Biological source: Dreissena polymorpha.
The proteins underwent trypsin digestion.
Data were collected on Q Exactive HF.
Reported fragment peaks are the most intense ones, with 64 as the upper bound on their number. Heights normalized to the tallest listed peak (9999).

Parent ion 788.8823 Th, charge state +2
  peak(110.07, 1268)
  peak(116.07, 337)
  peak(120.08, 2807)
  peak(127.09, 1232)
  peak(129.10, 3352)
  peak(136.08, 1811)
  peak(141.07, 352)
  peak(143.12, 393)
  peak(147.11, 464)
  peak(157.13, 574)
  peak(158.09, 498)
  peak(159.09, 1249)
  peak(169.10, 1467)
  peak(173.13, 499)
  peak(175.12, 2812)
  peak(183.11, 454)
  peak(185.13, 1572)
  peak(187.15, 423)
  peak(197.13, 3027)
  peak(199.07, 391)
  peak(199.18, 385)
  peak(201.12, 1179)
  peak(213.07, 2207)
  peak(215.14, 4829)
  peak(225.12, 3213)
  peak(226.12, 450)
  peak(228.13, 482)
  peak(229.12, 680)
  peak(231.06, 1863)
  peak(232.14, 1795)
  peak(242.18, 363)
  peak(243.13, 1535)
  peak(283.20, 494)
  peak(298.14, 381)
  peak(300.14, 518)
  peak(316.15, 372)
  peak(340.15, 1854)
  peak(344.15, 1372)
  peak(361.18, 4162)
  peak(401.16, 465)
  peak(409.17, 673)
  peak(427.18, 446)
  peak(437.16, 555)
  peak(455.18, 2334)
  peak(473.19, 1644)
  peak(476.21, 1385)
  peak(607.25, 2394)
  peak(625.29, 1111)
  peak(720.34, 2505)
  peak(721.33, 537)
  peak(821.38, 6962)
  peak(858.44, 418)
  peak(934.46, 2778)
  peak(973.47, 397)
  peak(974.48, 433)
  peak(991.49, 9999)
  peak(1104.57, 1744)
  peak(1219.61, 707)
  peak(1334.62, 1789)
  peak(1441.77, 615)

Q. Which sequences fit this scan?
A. ELDDLGLTLMDEGR - 99%

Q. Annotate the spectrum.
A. y1-NH3 (158.09), y1 (175.12), int LD-CO (201.12), a2 (215.14), b2-H2O (225.12), int LD (229.12), int DD (231.06), y2 (232.14), b2 (243.13), b3-H2O (340.15), int LDD (344.15), y3 (361.18), int DDLG (401.16), b4-H2O (455.18), b4 (473.19), y4 (476.21), y5 (607.25), b6-H2O (625.29), y6 (720.34), y7 (821.38), y8 (934.46), y9-H2O (973.47), y9 (991.49), y10 (1104.57), y11 (1219.61), y12 (1334.62)